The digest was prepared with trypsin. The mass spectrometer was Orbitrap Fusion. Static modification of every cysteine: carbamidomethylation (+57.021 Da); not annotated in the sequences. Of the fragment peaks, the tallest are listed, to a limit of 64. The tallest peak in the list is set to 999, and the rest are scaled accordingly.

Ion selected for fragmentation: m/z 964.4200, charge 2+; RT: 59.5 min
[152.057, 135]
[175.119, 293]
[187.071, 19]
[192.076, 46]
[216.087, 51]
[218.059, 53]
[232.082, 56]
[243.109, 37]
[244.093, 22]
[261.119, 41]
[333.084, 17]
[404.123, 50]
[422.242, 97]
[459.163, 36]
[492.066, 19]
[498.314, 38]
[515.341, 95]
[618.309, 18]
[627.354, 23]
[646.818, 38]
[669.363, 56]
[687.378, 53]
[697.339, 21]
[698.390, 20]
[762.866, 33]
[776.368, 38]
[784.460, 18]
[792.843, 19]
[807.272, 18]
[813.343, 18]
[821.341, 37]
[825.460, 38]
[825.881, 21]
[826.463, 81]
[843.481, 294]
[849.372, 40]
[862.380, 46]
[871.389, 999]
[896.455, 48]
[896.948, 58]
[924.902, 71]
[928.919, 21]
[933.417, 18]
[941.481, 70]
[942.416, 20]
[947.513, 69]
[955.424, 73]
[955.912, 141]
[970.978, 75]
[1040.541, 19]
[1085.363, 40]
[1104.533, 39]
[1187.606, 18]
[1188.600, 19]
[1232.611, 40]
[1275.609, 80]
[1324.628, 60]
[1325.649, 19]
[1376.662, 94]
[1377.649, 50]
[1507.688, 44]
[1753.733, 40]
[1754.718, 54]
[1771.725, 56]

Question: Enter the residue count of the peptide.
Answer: Residue count: 17.

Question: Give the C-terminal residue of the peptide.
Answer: Arginine, symbol R.

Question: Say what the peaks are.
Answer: y1 = 175.119, b2 = 187.071, internal GC = 218.059, b3 = 244.093, internal DGC = 333.084, b4 = 404.123, y4-17 = 498.314, y4 = 515.341, y10^2 = 618.309, y5-17 = 627.354, y11^2 = 646.818, y12^2 = 697.339, y6-17 = 698.390, y13^2 = 762.866, b8 = 807.272, y7-18 = 825.460, y7-17 = 826.463, y7 = 843.481, y15-18^2 = 862.380, y15^2 = 871.389, y8-17 = 941.481, precursor-18^2 = 955.424, precursor-17^2 = 955.912, b10 = 1085.363, y9-17 = 1104.533, y11-17 = 1275.609, y12-17 = 1376.662, y13-17 = 1507.688, b16 = 1753.733

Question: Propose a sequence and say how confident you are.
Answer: ADGCMTGNYDQAEALRR
Assignment confidence: 0.99

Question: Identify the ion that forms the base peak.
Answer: What appears at m/z 871.389 is y15^2, namely the last 15 residues (GCMTGNYDQAEALRR), charge 2+.

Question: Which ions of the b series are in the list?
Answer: b2, b3, b4, b8, b10 and b16.

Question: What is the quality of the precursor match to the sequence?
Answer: Calculated m/z 964.4229 implies an error of -3.0 ppm.

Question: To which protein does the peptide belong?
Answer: Carboxyvinyl-carboxyphosphonate phosphorylmutase (SPO1085, Q5LUG9, Ruegeria pomeroyi), residues 151 to 167.